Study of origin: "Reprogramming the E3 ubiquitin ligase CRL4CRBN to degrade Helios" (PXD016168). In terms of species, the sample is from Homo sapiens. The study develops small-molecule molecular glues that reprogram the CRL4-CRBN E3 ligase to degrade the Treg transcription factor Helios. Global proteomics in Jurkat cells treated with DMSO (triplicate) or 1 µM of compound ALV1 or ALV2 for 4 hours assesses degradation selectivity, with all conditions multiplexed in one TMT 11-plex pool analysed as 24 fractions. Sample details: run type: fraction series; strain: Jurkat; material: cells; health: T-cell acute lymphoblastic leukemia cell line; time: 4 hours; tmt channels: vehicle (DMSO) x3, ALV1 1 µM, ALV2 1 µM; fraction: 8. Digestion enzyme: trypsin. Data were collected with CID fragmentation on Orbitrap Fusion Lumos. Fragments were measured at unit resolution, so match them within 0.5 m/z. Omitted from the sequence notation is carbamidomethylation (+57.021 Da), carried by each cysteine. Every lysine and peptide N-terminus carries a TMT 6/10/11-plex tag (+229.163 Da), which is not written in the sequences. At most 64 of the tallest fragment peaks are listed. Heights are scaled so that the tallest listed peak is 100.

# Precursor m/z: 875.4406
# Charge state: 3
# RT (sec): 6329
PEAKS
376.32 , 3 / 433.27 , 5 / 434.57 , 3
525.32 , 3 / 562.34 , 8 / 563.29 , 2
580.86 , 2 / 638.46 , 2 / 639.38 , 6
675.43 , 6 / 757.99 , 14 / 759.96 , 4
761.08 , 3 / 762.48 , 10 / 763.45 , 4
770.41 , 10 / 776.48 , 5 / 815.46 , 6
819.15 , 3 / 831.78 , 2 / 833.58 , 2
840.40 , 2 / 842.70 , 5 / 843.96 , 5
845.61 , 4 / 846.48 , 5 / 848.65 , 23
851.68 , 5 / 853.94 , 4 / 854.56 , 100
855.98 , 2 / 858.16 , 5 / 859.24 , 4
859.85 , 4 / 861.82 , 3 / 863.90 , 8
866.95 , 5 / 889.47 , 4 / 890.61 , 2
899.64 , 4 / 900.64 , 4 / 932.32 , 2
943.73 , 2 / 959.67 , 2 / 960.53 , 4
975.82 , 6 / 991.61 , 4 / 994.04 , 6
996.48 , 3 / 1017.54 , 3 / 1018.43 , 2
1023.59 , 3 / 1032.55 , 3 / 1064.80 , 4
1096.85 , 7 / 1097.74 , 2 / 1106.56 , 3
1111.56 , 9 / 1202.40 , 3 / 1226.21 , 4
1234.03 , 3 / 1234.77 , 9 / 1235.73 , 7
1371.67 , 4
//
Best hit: CICILQSSCINM(+15.99)HSIEGK
Reliability: almost certain, 99%
Chemical formula: C103[13C]8H188N28[15N]2O34S4 | Precursor mass error: +0.1 ppm | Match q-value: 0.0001 | Protein match: Anaphase-promoting complex subunit 1 (ANAPC1, Q9H1A4) | Protein positions: 150-167 | Species: Homo sapiens | Order not fixed by the main ion series: C1-I4, S7-M12
Peak assignments: 376.32 is y1+; 433.27 is y2+; 562.34 is y3+; 675.43 is y4+; 762.48 is y5+; 899.64 is y6+; 776.48 is b4+; 889.47 is b5+; 1017.54 is b6+; 854.56 is b12-H2O++; 563.29 is y3+ iso1; 763.45 is y5+ iso1; 890.61 is b5+ iso1; 1018.43 is b6+ iso1